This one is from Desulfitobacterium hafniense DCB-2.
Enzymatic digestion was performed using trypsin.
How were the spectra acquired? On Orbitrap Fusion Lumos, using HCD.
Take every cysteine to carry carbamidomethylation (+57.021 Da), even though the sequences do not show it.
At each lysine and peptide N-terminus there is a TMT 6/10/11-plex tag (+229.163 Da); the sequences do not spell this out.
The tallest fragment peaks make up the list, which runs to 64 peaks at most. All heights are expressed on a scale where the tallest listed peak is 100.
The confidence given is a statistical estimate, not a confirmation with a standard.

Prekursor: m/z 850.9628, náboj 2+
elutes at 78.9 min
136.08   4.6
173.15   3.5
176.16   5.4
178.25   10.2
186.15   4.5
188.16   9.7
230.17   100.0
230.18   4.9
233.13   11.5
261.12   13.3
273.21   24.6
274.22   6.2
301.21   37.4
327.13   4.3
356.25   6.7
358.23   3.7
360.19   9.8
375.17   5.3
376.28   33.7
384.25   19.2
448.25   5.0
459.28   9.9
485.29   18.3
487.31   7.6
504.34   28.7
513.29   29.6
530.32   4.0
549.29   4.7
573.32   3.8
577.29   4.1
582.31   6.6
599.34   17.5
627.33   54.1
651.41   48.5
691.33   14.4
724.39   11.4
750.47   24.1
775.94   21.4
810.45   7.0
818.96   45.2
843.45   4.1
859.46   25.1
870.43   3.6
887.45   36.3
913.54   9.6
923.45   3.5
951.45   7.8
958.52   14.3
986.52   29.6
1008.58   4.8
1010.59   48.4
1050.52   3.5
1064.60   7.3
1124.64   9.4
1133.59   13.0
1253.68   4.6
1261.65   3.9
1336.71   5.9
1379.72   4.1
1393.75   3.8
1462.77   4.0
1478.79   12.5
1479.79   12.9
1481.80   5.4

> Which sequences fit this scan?
AM(ox)ENPYVFQK (99%)

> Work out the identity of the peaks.
230.17  cleaved tag
627.33  b4-64
651.41  y3
1010.59  y6
818.96  precursor-64^2+
301.21  b1
887.45  b6-64
376.28  y1
513.29  b3-64
986.52  b7-64
504.34  y2
273.21  a1
750.47  y4
384.25  b2-64
691.33  b4
1133.59  b8-64
724.39  b5-64
360.19  int PYV
913.54  y5
1124.64  y7
951.45  b6
487.31  y2-17
1336.71  y9-64
375.17  int NPY
448.25  b2
549.29  a3
1253.68  y8
136.08  Imm-Y
577.29  b3
1261.65  b9-64
923.45  a6
1050.52  b7